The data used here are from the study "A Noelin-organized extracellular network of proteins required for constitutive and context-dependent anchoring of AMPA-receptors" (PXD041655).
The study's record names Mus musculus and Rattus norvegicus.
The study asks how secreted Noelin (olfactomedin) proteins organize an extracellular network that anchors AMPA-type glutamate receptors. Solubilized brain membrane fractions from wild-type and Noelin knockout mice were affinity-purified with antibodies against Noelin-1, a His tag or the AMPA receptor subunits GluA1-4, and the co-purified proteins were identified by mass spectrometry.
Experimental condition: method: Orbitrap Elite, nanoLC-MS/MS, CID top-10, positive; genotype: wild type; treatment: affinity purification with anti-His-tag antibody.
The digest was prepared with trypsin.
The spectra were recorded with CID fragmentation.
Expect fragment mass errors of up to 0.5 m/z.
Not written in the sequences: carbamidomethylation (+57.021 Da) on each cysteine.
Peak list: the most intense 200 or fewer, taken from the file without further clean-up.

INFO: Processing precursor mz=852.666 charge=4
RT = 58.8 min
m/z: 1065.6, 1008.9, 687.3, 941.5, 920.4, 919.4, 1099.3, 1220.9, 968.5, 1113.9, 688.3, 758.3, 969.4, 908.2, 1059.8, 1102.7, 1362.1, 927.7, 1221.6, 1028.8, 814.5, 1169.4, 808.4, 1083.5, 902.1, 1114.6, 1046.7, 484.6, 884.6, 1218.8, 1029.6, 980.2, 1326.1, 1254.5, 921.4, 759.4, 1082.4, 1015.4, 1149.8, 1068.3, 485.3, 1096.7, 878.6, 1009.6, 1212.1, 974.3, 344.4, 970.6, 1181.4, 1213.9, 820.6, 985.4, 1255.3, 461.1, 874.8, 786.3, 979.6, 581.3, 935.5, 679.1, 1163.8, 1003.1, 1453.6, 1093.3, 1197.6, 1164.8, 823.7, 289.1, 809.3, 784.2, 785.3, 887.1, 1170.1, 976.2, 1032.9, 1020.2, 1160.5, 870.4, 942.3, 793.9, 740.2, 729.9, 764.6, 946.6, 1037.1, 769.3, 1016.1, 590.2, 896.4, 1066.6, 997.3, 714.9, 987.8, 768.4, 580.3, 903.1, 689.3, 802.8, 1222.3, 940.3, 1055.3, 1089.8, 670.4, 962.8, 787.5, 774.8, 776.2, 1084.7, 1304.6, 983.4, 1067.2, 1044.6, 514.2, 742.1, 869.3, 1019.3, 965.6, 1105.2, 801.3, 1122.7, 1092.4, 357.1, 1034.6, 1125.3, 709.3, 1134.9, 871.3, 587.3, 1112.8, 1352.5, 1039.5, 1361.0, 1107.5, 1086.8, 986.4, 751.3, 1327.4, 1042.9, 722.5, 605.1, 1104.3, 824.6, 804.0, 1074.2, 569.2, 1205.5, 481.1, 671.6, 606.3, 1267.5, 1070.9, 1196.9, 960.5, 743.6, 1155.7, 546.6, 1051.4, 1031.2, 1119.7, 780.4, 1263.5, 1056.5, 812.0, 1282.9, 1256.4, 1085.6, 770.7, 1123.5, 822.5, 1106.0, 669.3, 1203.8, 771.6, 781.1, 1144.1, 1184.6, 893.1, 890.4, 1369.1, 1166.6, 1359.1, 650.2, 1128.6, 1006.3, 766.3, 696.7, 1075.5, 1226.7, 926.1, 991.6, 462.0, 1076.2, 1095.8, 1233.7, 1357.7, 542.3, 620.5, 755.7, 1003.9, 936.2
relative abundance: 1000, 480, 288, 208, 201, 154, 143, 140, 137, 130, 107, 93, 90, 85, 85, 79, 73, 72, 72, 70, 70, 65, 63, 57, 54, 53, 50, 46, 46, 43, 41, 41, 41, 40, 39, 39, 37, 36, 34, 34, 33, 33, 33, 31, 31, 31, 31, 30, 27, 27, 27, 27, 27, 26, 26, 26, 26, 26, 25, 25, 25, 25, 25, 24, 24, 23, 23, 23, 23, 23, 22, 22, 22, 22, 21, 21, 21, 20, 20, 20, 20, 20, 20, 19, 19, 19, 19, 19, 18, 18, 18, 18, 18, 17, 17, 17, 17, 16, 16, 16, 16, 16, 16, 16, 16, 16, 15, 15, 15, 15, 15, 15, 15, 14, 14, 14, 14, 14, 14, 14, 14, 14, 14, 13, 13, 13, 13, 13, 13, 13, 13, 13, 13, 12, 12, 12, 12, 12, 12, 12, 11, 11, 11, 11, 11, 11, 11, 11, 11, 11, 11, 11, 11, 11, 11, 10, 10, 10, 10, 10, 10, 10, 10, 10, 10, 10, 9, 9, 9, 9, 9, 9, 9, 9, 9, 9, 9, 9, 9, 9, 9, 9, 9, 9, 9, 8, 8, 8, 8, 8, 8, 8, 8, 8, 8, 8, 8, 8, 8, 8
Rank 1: LTGISDPVTVKTSGSRFGSWM(+15.99)TDPLAPEGDNR - fairly confident
Theoretical neutral mass: 3406.6463 Da
Share of listed intensity explained: 41%
Bond coverage: 11 of 31
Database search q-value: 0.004
Measured neutral mass: 3406.635 Da
Order taken from the database: G3-I4, S5-D6, P7-T9, V10-T22, P24-L25, P27-E28, G29-D30, N31-R32
Fragment annotation: 1065.6 = y30+++, 1008.9 = y28+++, 687.3 = y6+, 941.5 = y26+++, 1099.3 = y31+++, 1220.9 = b23++, 968.5 = y9+, 688.3 = y6+ iso1, 758.3 = y7+, 969.4 = y9+ iso1, 908.2 = b26+++, 1083.5 = y10+, 884.6 = b9+, 461.1 = y4+, 289.1 = y2+, 1084.7 = y10+ iso1, 462.0 = y4+ iso1